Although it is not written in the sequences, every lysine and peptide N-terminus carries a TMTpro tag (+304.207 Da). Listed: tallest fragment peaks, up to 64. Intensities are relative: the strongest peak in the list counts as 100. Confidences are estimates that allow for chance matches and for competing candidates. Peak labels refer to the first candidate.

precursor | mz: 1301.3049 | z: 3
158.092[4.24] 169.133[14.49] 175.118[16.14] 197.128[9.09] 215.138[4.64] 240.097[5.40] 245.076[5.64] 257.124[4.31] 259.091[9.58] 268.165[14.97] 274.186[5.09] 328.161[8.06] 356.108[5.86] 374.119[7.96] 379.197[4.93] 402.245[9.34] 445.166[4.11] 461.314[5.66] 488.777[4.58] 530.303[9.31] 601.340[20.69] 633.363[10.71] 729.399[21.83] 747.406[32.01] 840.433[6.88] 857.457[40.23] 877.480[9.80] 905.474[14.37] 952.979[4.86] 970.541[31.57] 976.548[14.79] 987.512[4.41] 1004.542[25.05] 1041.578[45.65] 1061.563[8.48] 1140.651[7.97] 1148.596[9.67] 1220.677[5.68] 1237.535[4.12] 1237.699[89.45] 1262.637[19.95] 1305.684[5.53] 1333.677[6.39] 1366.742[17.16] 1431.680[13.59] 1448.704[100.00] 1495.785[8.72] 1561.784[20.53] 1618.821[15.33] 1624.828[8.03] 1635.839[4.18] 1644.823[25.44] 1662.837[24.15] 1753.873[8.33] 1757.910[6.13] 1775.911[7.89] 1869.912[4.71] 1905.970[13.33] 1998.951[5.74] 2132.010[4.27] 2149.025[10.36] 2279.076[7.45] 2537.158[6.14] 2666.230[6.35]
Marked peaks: y1-NH3 158.09 | int. PV-CO 169.13 | y1 175.12 | int. PV 197.13 | int. LT 215.14 | int. ED 245.08 | int. QQ 257.12 | int. EE 259.09 | int. PVA 268.17 | y2 274.19 | int. QQA 328.16 | int. EED-H2O 356.11 | int. EED 374.12 | y3 402.25 | b1 461.31 | y4 530.30 | y5 601.34 | b3 633.36 | y6 729.40 | b4 747.41 | y7-NH3 840.43 | y7 857.46 | a6 877.48 | b6 905.47 | b16++ 952.98 | y8 970.54 | a7 976.55 | b7-NH3 987.51 | b7 1004.54 | y9 1041.58 | b8 1061.56 | y10 1140.65 | b9 1148.60 | y11-NH3 1220.68 | y11 1237.70 | b10 1262.64 | a11 1305.68 | b11 1333.68 | y12 1366.74 | b12-NH3 1431.68 | b12 1448.70 | y13 1495.79 | b13 1561.78 | y14 1624.83 | b14-H2O 1644.82 | b14 1662.84 | y15 1753.87 | b15-H2O 1757.91 | b15 1775.91 | b18-NH3 2132.01 | b18 2149.03
Proposed peptide: RGN(deam)NSAVGSNADLTIEEDEEEEPVALQQAQQVR
Confidence in the match: medium
Lower-ranked matches: R(cit)GNNSAVGSNADLTIEEDEEEEPVALQQAQQVR - very low; RGNN(deam)SAVGSNADLTIEEDEEEEPVALQQAQQVR - very low
The fragments leave the site open.
Protein match: Caveolae-associated protein 2 (Cavin2, Q63918); Residues: 355-387

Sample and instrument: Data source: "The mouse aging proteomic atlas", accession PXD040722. Taxonomy: Mus musculus. Sample details: strain: C57BL/6J; genotype: wild type; mixed in run: ages 6, 15, 24 and 30 months. Peptides were produced with trypsin as the protease. The spectra were recorded on Orbitrap Fusion Lumos.